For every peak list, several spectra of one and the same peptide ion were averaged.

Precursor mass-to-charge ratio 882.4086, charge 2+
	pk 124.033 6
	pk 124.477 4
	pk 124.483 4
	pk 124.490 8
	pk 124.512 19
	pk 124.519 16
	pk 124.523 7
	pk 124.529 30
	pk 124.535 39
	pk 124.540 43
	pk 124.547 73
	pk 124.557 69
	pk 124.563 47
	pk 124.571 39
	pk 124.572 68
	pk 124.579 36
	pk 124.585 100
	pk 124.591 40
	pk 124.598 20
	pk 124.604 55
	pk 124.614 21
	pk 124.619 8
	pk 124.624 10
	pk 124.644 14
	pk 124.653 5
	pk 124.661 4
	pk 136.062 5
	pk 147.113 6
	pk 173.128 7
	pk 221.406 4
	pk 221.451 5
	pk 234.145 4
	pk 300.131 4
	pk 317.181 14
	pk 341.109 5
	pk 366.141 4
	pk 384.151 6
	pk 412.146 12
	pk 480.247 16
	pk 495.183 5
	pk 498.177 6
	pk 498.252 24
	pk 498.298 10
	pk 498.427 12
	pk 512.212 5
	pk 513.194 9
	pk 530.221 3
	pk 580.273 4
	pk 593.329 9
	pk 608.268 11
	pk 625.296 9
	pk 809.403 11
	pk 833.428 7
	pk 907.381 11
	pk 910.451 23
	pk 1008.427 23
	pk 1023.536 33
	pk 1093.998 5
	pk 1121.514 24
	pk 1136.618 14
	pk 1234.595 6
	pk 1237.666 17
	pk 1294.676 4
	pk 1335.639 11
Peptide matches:
* AGNGETILTSELYT[Phospho]SK, probability 0.60
* AGNGETILTSELYTS[Phospho]K, probability 0.20
* AGNGETILTS[Phospho]ELYTSK, probability 0.15
Too few site-determining ions to place the modification firmly.
Protein match: UPF0339 protein YegP (yegP, P76402); Position in protein: 21-36; Taxon: Escherichia coli
Ion assignments (first sequence):
y1 147.113
y2 234.145
b4 300.131
y3-H3PO4 317.181
b5-NH3 412.146
y4-H3PO4 480.247
b6-H2O 512.212
b6-NH3 513.194
b6 530.221
y5-H3PO4 593.329
b7-H2O 625.296
y7-H3PO4 809.403
precursor-H3PO4²⁺ 833.428
y7 907.381
y8-H3PO4 910.451
y8 1008.427
y9-H3PO4 1023.536
y9 1121.514
y10-H3PO4 1136.618
y10 1234.595
y11-H3PO4 1237.666
y11 1335.639

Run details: Derived from Escherichia coli. Fragmentation was carried out by HCD.